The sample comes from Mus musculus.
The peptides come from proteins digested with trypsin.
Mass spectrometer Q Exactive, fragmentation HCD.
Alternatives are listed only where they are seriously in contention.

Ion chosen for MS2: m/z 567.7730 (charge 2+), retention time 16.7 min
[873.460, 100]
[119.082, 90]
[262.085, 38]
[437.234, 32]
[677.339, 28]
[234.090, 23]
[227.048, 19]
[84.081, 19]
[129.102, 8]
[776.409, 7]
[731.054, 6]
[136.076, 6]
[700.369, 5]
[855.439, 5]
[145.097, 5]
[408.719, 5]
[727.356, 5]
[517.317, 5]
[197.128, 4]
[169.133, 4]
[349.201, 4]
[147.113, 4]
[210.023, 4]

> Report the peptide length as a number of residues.
Its length is 8 residues.

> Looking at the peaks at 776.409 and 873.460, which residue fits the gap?
The interval measures 97.051 and matches proline (P), residue mass 97.053.

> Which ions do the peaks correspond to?
147.113 [y1 +K], 677.339 [y4 +C[Carbamidomethyl]K[GG]Q], 776.409 [y5 +V], 873.460 [y6 +P], 437.234 [y6^2+], 262.085 [b2 +TC[Carbamidomethyl]], 129.102 [y1-H2O], 234.090 [a2], 169.133 [int(PV-CO)], 197.128 [int(PV)], 727.356 [int(PVC[Carbamidomethyl]K[GG]Q)], 84.081 [imm K-NH3]

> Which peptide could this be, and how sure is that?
{"TC[Carbamidomethyl]PVC[Carbamidomethyl]K[GG]QK": "99%"}

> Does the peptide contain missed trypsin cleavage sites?
No, none.